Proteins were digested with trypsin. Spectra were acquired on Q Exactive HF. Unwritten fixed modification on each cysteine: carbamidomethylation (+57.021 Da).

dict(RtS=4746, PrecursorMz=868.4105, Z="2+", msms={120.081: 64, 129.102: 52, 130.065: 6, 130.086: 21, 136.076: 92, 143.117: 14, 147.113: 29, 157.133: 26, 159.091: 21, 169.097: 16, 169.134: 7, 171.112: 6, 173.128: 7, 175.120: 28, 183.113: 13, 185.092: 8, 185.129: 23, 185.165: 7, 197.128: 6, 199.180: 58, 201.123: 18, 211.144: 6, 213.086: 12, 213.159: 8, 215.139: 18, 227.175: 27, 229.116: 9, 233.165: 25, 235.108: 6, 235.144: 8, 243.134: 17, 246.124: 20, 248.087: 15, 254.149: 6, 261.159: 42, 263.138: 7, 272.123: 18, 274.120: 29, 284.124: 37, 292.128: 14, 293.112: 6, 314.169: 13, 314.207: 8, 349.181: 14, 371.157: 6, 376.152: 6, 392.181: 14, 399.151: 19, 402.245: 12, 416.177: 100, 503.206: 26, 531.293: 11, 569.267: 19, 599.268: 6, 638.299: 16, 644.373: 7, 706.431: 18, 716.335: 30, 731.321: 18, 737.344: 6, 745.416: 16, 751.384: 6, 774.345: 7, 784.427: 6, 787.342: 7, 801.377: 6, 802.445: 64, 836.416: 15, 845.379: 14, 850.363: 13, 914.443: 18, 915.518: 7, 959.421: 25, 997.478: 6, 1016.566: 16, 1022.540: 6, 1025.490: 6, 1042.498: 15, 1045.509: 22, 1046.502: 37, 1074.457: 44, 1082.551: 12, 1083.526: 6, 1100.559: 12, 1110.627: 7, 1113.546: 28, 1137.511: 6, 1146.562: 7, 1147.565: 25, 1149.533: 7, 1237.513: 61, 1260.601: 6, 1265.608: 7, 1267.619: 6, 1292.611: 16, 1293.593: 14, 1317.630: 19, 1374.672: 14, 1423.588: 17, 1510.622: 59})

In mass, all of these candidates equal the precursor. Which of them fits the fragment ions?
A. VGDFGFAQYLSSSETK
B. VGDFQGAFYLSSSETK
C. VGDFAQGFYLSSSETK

Answer: A
A count of matched b and y ions gives 9 for A, 6 for B and 6 for C.

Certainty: 99%
Explained peaks: immonium F at 120.08, a2+ at 129.10, y1-NH3+ at 130.09, immonium Y at 136.08, y1+ at 147.11, b3+ at 272.12, y6+ at 638.30, y7+ at 751.38, y8+ at 914.44, y9-NH3+ at 1025.49, y9+ at 1042.50, y10+ at 1113.55, y11+ at 1260.60, y12+ at 1317.63
Probable co-eluting peptide: LISWYDNEFGYSSR (2+), giving y1+ at 175.12, b2+ at 227.18, b3+ at 314.21, y3+ at 349.18, y5+ at 569.27, y6+ at 716.34, y7+ at 845.38, y8+ at 959.42, y10+ at 1237.51, y11+ at 1423.59, y12+ at 1510.62